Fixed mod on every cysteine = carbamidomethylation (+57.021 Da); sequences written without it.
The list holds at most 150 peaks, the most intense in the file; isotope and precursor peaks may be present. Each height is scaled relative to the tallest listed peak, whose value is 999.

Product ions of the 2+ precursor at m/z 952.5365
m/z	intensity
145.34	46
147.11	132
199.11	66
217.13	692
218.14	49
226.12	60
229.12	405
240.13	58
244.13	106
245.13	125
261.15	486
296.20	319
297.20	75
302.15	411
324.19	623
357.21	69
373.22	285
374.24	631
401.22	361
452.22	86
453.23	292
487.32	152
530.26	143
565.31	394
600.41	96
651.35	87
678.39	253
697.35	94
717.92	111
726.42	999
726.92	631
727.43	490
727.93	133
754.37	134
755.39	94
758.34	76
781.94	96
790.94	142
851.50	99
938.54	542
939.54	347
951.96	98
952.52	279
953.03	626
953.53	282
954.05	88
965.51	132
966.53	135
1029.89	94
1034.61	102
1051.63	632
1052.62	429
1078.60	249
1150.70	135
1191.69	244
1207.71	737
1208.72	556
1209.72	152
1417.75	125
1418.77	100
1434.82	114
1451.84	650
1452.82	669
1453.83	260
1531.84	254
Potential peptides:
1. (-17.03)-QLVEPFGVISNHLILNK - 0.99
Modified residues: cyclisation to pyroglutamate on the N-terminus; Theoretical neutral mass: 1903.0567 Da; Precursor error: +0.9 ppm; Explained intensity: 69%; Protein: Matrin-3 (MATR3, P43243); Position in protein: 417-433; Precursor neutral mass: 1903.058 Da; Residues the ladder does not order: Q1-V3, P5-F6, N11-H12
Fragment ions: 147.11: y1; 217.13: int(PF-CO); 218.14: int(PF-CO) isotope; 229.12: int(VE); 244.13: y2-NH3; 245.13: int(PF); 261.15: y2; 296.20: a3; 297.20: a3 isotope; 302.15: int(PFG); 324.19: b3; 357.21: y3-NH3; 374.24: y3; 401.22: int(PFGV); 452.22: int(ISNH); 453.23: b4; 487.32: y4; 600.41: y5; 697.35: b6; 726.42: y13++; 726.92: y13++ isotope; 727.43: y13++ 2nd isotope; 727.93: y13++ 3rd isotope; 754.37: b7; 781.94: y14-H2O++; 790.94: y14++; 851.50: y7; 938.54: y8; 939.54: y8 isotope; 966.53: b9; 1034.61: y9-NH3; 1051.63: y9; 1150.70: y10; 1207.71: y11; 1208.72: y11 isotope; 1209.72: y11 2nd isotope; 1417.75: b13; 1434.82: y13-NH3; 1451.84: y13

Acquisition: The sample was sourced from Homo sapiens. Fragmentation type: HCD.